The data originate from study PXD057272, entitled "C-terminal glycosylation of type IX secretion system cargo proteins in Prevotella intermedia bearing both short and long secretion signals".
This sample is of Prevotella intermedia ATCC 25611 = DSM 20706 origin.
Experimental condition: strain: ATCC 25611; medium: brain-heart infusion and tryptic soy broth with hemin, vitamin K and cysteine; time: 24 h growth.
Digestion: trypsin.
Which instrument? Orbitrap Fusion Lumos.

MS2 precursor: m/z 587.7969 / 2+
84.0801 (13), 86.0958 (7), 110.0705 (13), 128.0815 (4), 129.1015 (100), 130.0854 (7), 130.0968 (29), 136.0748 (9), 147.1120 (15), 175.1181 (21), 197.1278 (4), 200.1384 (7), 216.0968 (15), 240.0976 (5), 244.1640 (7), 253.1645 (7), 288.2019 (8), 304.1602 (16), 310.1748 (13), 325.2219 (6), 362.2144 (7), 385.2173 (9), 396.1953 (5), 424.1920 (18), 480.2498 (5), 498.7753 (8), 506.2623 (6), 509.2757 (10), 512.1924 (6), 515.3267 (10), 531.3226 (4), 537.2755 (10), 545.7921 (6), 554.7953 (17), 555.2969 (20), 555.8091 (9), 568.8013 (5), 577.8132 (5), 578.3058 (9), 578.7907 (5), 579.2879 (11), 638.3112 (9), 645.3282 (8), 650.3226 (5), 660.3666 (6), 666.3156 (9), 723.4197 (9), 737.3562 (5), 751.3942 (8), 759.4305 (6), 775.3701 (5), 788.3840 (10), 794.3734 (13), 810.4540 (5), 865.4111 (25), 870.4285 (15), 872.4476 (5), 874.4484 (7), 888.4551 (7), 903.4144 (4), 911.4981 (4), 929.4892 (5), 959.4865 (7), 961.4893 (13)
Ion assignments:
310.1748	y2
509.2757	y5
638.3112	y6
751.3942	y7
888.4551	y8
959.4865	y9
480.2498	y9^2
216.0968	b2
424.1920	b4
537.2755	b5
666.3156	b6
737.3562	b7
794.3734	b8
865.4111	b9
396.1953	a4
578.7907	precursor-18^2
84.0801	imm. K-17
86.0958	imm. L/I
110.0705	imm. H
136.0748	imm. Y
Rank 1: SQAHIEAGAKY
Confidence in the match: 0.99
Other candidates: none close
Precursor mass error: +1.2 ppm
Share of listed intensity explained: 30%
Cleavage: one end was not made by the enzyme
Order not fixed by the main ion series: S1-Q2, K10-Y11